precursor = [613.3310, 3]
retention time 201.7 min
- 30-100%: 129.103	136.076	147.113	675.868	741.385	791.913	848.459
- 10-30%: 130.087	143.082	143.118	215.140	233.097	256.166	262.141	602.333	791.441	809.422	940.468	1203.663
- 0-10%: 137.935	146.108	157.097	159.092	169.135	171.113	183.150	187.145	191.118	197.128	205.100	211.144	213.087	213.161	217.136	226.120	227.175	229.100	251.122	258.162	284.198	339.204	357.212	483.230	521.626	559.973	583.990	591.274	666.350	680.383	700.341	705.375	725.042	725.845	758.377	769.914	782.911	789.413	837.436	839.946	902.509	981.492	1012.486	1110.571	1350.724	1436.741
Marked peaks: y1 147.11, y2 262.14, y6 789.41, y10 1203.66, y10²⁺ 602.33, y11 1350.72, y11²⁺ 675.87, y12²⁺ 741.39, y13²⁺ 791.91, y14²⁺ 848.46, b2 143.08, b3 256.17, b4 357.21, y1-H2O 129.10, y1-NH3 130.09, y13-H2O²⁺ 782.91, y14-NH3²⁺ 839.95, b4-H2O 339.20, b15-H2O²⁺ 837.44, internal LT-CO 187.15, internal LT-H2O 197.13, internal TM-CO 205.10, internal LT 215.14, internal II 227.18, internal TM 233.10
Putative IDs:
1. AALTMFSTIIRQ[+0.9840]ELDK [strong, 95%]
Molecular formula: C81H136N20O26S
Calculated monoisotopic mass: 1836.9655 Da
Intensity explained: 64%
Measured neutral mass: 1836.971 Da
Stretches of unproven order: S7-I10, R11-L14

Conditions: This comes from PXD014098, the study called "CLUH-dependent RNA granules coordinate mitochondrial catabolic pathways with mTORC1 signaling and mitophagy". This one is from Mus musculus. Recorded for this sample: material: primary hepatocytes; genotype: liver-specific Cluh knockout. The enzyme used for digestion was trypsin. Measured on Q Exactive (HCD).